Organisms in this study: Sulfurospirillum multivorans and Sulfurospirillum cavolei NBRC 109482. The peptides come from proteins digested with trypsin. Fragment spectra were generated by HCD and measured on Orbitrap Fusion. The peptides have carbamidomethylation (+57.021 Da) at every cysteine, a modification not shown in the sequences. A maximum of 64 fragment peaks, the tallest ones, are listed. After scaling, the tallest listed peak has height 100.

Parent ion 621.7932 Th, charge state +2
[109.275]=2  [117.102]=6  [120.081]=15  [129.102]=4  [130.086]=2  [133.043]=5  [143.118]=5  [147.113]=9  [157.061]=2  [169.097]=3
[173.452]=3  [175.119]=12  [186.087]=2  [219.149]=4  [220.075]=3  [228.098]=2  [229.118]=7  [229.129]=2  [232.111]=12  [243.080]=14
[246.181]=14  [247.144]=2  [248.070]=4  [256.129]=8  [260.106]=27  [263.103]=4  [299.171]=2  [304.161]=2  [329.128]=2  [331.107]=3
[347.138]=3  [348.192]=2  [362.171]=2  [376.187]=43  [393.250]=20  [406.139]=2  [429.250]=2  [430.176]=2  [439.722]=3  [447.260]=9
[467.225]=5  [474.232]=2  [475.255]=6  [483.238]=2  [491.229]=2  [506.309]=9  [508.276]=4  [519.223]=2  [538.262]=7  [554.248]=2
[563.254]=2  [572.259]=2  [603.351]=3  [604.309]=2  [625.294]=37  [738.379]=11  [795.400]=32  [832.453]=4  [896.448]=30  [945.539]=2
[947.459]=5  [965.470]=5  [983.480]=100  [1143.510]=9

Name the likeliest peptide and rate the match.
VCSTGISAYER (near certain)

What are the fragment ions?
y1+ = 175.119; y2+ = 304.161; y3+ = 467.225; y4+ = 538.262; y5+ = 625.294; y6+ = 738.379; y7+ = 795.400; y8+ = 896.448; y9+ = 983.480; y10+ = 1143.510; y10++ = 572.259; b2+ = 260.106; b3+ = 347.138; y8-H2O++ = 439.722; y9-H2O+ = 965.470; y9-H2O++ = 483.238; y10-H2O++ = 563.254; b3-H2O+ = 329.128; b4-H2O+ = 430.176; a2+ = 232.111; int(CS-CO) = 220.075; int(CS) = 248.070; int(CSTG) = 406.139; imm C(cam) = 133.043

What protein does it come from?
3,4-dihydroxy-2-butanone 4-phosphate synthase (ribB, A0A2D3WIJ9, Sulfurospirillum cavolei), residues 93 to 103 (shared; other genes: 1).

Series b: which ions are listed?
b2 and b3.

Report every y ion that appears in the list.
y1, y2, y3, y4, y5, y6, y7, y8, y9 and y10.